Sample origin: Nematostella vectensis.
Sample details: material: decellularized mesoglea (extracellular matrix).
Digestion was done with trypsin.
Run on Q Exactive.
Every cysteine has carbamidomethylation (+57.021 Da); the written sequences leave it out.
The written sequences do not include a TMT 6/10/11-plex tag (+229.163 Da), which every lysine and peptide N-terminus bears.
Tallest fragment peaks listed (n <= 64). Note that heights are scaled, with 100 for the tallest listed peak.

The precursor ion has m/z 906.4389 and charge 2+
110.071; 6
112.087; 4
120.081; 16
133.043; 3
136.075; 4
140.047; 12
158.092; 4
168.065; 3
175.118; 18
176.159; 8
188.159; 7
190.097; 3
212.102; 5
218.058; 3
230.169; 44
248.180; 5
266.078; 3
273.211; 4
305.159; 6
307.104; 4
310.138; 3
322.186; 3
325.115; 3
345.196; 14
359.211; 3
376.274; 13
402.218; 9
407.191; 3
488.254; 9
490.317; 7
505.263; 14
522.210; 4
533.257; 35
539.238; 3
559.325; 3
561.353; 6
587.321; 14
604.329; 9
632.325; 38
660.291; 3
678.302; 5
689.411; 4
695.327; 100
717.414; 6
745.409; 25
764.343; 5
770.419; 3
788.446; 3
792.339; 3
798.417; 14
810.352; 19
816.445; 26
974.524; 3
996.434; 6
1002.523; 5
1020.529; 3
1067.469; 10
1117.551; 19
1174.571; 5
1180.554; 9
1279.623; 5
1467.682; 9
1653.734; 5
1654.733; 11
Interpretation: DGMVIAWDGVGCFR
Posterior probability: 0.99
Could also be: none in contention
Elemental formula: C77[13C]4H123N20[15N]O22S2
Intensity explained: 73%
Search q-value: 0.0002
Source protein: Uncharacterized protein (NEMVEDRAFT_v1g214960, A7SNH9)
Observed mass: 1810.863 Da
Residues the ladder does not order: G11-C12
Interpreted peaks: {"y6": 695.327, "tag ion": 230.169, "b4": 632.325, "b3": 533.257, "b6": 816.445, "b5": 745.409, "b8": 1117.551, "y7": 810.352, "y1": 175.118, "immonium F": 120.081, "a3": 505.263, "b1": 345.196, "y9": 1067.469, "a4": 604.329, "y10": 1180.554, "y13": 1467.682, "b2": 402.218, "y2-NH3": 305.159, "y8": 996.434, "a5": 717.414, "b9": 1174.571, "b7": 1002.523, "y6-NH3": 678.302, "y11": 1279.623, "y1-NH3": 158.092, "immonium R-NH3": 112.087, "y4-NH3": 522.210, "y7-H2O": 792.339, "immonium C(cam)": 133.043, "y2": 322.186, "a7": 974.524, "internal-GC": 218.058, "a6": 788.446, "y4": 539.238}